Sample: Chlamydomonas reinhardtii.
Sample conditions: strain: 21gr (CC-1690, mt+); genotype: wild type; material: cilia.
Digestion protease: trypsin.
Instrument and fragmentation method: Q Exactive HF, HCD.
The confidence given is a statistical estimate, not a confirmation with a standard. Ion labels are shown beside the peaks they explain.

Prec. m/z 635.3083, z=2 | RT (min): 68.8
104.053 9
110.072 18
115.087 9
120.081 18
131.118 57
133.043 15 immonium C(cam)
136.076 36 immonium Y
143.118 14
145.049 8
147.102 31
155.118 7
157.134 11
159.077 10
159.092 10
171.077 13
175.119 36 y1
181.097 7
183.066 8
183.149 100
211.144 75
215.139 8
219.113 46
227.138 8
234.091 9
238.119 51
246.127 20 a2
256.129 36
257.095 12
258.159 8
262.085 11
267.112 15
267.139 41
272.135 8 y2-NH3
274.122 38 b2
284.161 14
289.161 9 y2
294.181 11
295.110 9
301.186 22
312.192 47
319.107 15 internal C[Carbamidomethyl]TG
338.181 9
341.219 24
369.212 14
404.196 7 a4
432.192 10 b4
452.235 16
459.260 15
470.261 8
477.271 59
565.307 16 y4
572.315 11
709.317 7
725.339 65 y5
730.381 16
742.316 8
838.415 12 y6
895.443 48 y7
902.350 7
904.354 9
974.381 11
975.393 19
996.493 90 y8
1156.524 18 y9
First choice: IC[Carbamidomethyl]TGIC[Carbamidomethyl]LYNR 99%
Mods: carbamidomethylation on C2 and carbamidomethylation on C6
Molecular formula: C53H88N16O16S2
Precursor mass error: +1.2 ppm
Bond coverage: 8 of 9
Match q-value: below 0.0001
Measured neutral mass: 1268.602 Da